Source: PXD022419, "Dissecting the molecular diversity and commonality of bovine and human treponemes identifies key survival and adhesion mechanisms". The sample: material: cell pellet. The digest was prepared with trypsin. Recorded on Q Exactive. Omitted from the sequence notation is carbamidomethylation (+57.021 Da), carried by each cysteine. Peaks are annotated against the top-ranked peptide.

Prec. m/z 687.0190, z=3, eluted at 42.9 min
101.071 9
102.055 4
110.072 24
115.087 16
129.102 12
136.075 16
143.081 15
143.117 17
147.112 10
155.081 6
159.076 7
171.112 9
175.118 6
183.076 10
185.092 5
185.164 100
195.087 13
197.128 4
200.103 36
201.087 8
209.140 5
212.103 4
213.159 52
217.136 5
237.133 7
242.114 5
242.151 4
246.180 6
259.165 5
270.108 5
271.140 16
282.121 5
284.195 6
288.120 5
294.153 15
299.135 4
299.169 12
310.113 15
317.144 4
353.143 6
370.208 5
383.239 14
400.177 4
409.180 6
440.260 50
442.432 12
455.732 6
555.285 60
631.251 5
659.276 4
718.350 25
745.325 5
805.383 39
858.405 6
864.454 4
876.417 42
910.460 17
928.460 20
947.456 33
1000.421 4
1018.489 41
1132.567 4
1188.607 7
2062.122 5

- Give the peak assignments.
  101.071: Q immonium, 102.055: E immonium, 110.072: H immonium, 115.087: internal AA-CO, 129.102: y1-H2O, 136.075: Y immonium, 143.081: internal AA, 143.117: internal VA-CO, 147.112: y1, 159.076: internal SA, 171.112: internal VA, 183.076: internal AE-H2O, 185.164: a2, 195.087: internal GH, 200.103: internal AQ, 201.087: internal AE, 209.140: internal HV-CO, 213.159: b2, 237.133: internal HV, 242.151: internal GIA, 246.180: y2, 270.108: internal AES-H2O, 271.140: internal AQA, 284.195: b3, 288.120: internal AES, 294.153: internal GHV, 299.169: internal VAQ, 310.113: internal N[Deamidated]GH, 317.144: internal SATG, 370.208: internal VAQA, 383.239: y3, 409.180: internal N[Deamidated]GHV, 440.260: y4, 555.285: y5, 718.350: y6, 805.383: y7, 858.405: y8-H2O, 876.417: y8, 910.460: b10-H2O, 928.460: b10, 947.456: y9, 1018.489: y10, 1188.607: y12

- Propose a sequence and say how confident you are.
  IVAQAESATGIAAASYN[Deamidated]GHVK [0.99]

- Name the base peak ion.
  The ion at m/z 185.164 is a2, corresponding to the first 2 residues (IV), charge 1+, minus CO.

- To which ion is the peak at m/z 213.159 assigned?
  Identity of m/z 213.159: b2 - the first 2 residues (IV), charge 1+.

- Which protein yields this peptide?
  Glycoside hydrolase family 3 N-terminal domain-containing protein (HMPREF9195_02021, A0AA87NL36, Treponema medium), residues 426 to 446.